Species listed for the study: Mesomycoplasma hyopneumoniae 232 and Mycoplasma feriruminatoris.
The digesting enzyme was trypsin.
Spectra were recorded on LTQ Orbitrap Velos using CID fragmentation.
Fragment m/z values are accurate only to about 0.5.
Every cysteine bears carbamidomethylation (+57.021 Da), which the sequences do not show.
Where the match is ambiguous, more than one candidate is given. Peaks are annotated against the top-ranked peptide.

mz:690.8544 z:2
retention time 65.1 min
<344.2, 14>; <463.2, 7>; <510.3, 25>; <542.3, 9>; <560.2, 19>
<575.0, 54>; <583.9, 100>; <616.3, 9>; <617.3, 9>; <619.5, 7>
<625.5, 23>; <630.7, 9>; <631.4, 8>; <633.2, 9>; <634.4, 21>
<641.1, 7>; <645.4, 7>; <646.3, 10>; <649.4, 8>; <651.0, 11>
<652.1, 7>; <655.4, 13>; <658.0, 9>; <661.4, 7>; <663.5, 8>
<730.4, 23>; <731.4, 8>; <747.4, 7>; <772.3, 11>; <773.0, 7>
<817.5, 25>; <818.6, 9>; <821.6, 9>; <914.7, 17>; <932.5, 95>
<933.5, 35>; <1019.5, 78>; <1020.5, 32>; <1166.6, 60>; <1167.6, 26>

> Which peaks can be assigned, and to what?
- y8+, 932.5
- y9+, 1019.5
- y9++, 510.3
- y10+, 1166.6
- y10++, 583.9
- y11++, 634.4
- y10-H2O++, 575.0
- y11-H2O++, 625.5
- b3-H2O+, 344.2
- b6-NH3+, 633.2
- b7-NH3+, 747.4
- y8+ isotope, 933.5
- y9+ isotope, 1020.5
- y10+ isotope, 1167.6

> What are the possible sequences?
ITFSNSNDEILK, very strong

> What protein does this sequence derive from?
DUF1410 domain-containing protein (CIB43_00785, A0A223MAT9, Mesomycoplasma hyopneumoniae), residues 383 to 394.

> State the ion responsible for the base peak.
m/z 583.9 is labelled y10++, which refers to the last 10 residues (FSNSNDEILK), charge 2+.

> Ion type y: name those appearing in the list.
y8, y9, y10 and y11.